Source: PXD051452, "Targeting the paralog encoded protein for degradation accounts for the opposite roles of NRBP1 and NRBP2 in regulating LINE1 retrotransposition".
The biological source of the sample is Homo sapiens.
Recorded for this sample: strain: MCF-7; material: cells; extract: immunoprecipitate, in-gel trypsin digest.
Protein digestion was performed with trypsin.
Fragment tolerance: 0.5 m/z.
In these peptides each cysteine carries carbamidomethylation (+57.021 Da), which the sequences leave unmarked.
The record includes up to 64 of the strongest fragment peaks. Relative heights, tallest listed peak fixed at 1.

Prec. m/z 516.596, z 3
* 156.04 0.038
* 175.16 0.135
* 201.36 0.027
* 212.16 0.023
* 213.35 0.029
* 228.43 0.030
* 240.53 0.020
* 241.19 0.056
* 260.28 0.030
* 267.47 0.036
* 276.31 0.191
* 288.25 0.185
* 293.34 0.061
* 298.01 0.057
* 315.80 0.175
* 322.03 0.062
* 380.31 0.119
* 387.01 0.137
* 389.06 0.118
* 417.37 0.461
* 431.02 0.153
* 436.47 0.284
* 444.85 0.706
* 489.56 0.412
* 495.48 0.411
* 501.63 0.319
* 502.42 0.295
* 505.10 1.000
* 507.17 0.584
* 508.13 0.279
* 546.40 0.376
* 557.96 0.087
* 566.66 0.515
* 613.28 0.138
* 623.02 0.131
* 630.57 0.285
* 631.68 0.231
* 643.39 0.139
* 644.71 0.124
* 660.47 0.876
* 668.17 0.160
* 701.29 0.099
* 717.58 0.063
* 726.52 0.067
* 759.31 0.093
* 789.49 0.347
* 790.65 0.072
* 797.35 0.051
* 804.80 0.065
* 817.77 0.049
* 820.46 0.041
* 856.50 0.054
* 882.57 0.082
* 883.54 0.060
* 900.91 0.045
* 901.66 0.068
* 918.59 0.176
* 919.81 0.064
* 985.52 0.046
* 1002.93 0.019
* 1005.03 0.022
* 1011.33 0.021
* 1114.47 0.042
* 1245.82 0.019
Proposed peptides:
#1 M[Oxidation]KLLQEENEELR | very high
Modifications: oxidation on M1 | Chemical formula: C64H110N18O24S | Theoretical neutral mass: 1546.7661 Da | Intensity explained: 46% | Bond coverage: 9 of 11 | From protein: Tight junction-associated protein 1 (TJAP1, Q5JTD0) | Precursor neutral mass: 1546.766 Da
Interpreted peaks:
ion	m/z
y5	660.47
b7^2+	444.85
b9^2+	566.66
y3	417.37
y4	546.40
y6	789.49
b8^2+	501.63
b5	630.57
b2	276.31
y2	288.25
y7	918.59
b5^2+	315.80
y5-NH3	643.39
y1	175.16
b6^2+	380.31
y11^2+	701.29
y6 13C	790.65